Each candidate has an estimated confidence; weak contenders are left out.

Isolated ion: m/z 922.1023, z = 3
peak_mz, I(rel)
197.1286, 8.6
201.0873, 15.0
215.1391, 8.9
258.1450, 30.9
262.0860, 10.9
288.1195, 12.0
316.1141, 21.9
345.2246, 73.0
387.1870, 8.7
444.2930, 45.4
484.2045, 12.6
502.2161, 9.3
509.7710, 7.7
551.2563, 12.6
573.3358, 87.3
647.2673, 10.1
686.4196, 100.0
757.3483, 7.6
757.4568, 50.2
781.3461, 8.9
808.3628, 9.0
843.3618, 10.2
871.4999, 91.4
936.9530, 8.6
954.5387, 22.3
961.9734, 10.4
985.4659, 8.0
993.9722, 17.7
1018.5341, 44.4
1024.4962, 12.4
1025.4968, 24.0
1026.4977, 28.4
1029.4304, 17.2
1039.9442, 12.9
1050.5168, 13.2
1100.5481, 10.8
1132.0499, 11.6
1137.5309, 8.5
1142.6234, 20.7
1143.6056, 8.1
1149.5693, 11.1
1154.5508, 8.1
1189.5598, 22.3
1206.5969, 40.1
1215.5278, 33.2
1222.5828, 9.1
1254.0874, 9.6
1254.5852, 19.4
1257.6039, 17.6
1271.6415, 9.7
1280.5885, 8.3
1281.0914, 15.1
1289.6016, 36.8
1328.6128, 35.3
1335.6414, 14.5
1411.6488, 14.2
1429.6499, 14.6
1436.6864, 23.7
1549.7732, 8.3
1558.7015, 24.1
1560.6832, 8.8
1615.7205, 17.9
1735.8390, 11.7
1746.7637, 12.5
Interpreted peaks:
  686.42 y6+
  871.50 y8+
  573.34 y5+
  345.22 y3+
  757.46 y7+
  444.29 y4+
  1018.53 y9+
  1206.60 y11+
  1289.60 y24++
  1328.61 b13+
  1215.53 b12+
  258.15 b3+
  1558.70 b15+
  1436.69 y13+
  1189.56 y22++
  954.54 y9-CH4SO+
  316.11 int(AED)
  1254.59 y23++ isotope
  1615.72 b16+
  993.97 y19++
  1257.60 y24-CH4SO++
  1281.09 y24-NH3++
  201.09 int(AE)
  1429.65 b14+
  1335.64 y12+
  1411.65 b14-H2O+
  1050.52 y20++
  1039.94 b20++
  484.20 b5-H2O+
  1746.76 b17+
  288.12 int(TEG)
  1735.84 y16+
  1132.05 y21++
  1149.57 y10+
  262.09 int(M(+15.99)N)
  961.97 y19-CH4SO++
  647.27 b6-H2O+
  1271.64 y12-CH4SO+
  1254.09 y23++
  502.22 b5+
  808.36 b16++
  215.14 int(IT)
  387.19 b4+
  197.13 int(IT-H2O)
  936.95 y17++
  1549.77 y14+
  1280.59 y24-H2O++
  985.47 y19-NH3++
  509.77 y9++
Plausible peptides:
1. SVAEDYLGGHGEITEGMM(+15.99)NAIEVGIR (confidence 99%)
Mods: oxidation on M18 | Formula: C116H186N32O42S2 | Calculated monoisotopic mass: 2763.2844 Da | Protein: NAD-reducing hydrogenase HoxS subunit beta (hoxH, P22320) | Protein's organism: Cupriavidus necator

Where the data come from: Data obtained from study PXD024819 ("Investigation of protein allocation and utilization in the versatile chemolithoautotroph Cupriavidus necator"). The sample was obtained from Cupriavidus necator H16. Experimental condition: strain: H16 (DSM 428); genome: GCA_000009285.2; material: whole cells; setting: chemostat steady state; medium: minimal medium, ammonium limitation (fructose carbon source); dilution rate: 0.25 per hour. Enzyme used for proteolysis: trypsin. The fragmentation method was HCD, and the measurements were made on Q Exactive HF.